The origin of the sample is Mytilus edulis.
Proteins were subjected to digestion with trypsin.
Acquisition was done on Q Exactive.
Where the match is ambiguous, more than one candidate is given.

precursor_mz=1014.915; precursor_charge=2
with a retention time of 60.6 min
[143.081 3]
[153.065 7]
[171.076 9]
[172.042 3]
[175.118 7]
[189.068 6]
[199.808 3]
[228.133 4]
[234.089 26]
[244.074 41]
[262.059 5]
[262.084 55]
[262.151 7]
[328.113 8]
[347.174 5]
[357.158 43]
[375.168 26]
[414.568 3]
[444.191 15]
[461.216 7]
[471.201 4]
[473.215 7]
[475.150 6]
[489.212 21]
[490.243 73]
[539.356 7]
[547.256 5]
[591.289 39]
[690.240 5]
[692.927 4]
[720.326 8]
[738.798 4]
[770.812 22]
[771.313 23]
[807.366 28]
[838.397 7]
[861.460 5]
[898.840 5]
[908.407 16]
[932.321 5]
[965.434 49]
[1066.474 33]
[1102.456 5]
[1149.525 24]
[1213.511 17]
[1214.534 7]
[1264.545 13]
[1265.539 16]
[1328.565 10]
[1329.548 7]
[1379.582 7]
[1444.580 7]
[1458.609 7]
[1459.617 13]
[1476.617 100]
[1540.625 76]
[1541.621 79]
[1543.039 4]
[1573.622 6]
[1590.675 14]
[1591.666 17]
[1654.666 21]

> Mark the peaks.
mz,ion
175.12,y1+
262.15,y2+
490.24,y4+
591.29,y5+
720.33,y6+
807.37,y7+
908.41,y8+
965.43,y9+
1066.47,y10+
1213.51,y11+
1540.63,y14+
770.81,y14++
1654.67,y15+
262.08,b2+
375.17,b3+
489.21,b4+
473.22,y4-NH3+
1264.55,y12-CH4SO+
1476.62,y14-CH4SO+
1590.68,y15-CH4SO+
244.07,b2-H2O+
357.16,b3-H2O+
471.20,b4-H2O+
234.09,a2+
347.17,a3+
461.22,a4+
228.13,internal LN
328.11,internal PDD
475.15,internal PDDM[Oxidation]
771.31,y14++ 13C
1265.54,y12-CH4SO+ 13C
1541.62,y14+ 13C
1591.67,y15-CH4SO+ 13C

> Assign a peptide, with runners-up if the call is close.
C[Carbamidomethyl]TLNPDDM[Oxidation]TGTSETPMSR
P(correct): 99%

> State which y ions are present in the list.
y1, y2, y4, y5, y6, y7, y8, y9, y10, y11, y14 and y15.

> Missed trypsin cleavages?
No.

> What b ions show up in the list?
b2, b3 and b4.